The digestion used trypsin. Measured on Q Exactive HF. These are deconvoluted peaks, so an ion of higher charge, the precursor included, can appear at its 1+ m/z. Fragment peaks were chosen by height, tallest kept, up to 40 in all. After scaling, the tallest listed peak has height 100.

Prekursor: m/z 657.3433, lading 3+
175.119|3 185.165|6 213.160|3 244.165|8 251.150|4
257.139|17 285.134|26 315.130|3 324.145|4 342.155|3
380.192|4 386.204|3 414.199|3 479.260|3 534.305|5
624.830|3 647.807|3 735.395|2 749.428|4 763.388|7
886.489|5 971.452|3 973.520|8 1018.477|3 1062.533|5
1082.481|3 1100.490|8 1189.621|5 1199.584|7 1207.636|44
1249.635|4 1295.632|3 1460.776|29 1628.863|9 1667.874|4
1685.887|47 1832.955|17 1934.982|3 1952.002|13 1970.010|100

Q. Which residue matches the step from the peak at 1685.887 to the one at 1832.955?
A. That is a gap of 147.068, so it matches phenylalanine (F) (residue mass 147.068).

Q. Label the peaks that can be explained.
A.
mz,ion
175.119,y1
257.139,a2
285.134,b2
324.145,b3-H2O
342.155,b3
534.305,y4
735.395,a8
749.428,y6
763.388,b8
886.489,y7
973.520,y8
1189.621,y10-H2O
1207.636,y10
1460.776,y13
1628.863,y15
1667.874,y16-H2O
1685.887,y16
1832.955,y17
1970.010,prec

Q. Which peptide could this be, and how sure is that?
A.
#1 HFGPAPGVPHSHSKPYVR (very high)

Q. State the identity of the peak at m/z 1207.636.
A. m/z 1207.636 is labelled y10, which refers to the last 10 residues (PHSHSKPYVR), charge 1+.